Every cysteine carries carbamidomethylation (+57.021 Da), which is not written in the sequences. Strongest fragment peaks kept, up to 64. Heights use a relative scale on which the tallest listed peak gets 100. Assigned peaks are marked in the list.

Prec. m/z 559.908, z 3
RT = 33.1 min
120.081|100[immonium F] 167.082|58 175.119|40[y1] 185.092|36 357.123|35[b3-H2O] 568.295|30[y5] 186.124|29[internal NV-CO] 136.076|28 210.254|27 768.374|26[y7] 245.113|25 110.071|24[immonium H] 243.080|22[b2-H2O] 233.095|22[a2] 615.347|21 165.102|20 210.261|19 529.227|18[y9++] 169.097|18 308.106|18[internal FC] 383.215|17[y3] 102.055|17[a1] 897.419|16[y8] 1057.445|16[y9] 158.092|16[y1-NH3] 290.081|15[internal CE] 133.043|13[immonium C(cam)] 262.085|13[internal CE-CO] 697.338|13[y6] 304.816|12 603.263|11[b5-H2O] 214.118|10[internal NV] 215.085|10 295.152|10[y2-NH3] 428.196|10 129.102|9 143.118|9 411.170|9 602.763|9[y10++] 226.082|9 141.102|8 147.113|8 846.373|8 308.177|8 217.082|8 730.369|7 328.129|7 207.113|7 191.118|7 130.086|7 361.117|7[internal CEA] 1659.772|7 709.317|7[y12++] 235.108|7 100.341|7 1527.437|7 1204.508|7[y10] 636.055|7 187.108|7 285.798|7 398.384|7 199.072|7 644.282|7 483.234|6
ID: EMNVFCEAEGQAHR
Estimated confidence: firm, 99%
Modified residues: only the fixed ones | Elemental formula: C68H104N22O24S2 | Calculated mass: 1676.7035 Da | Bonds covered: 9 of 13 | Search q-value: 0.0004 | Protein: Glutamate synthase [NADPH] large chain (gltB, P09831) | Position in protein: 536-549 | Organism: Escherichia coli | Precursor neutral mass: 1676.702 Da | Order taken from the database: E1-M2, N3-V4, G10-Q11, A12-H13

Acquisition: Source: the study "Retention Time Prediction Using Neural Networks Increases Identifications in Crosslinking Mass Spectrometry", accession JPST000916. Taxonomy: Escherichia coli. The study develops a neural network (xiRT) to predict chromatographic retention times of crosslinked peptides and uses them to rescore crosslink identifications. Data come from a DSS-crosslinked E. coli lysate separated by SEC, SCX, hSAX and reversed-phase chromatography, and from a crosslinked Fanconi anaemia monoubiquitin ligase complex separated by SCX and reversed phase. Experimental condition: strain: K-12 BW25113; material: cell lysate (soluble high molecular weight proteome); treatment: crosslinked with disuccinimidyl suberate; extract: SEC fractions pooled, SCX and hSAX fractionation; fraction: SCX 18, hSAX 10. The peptides result from digestion with trypsin. MS/MS acquired on Q Exactive.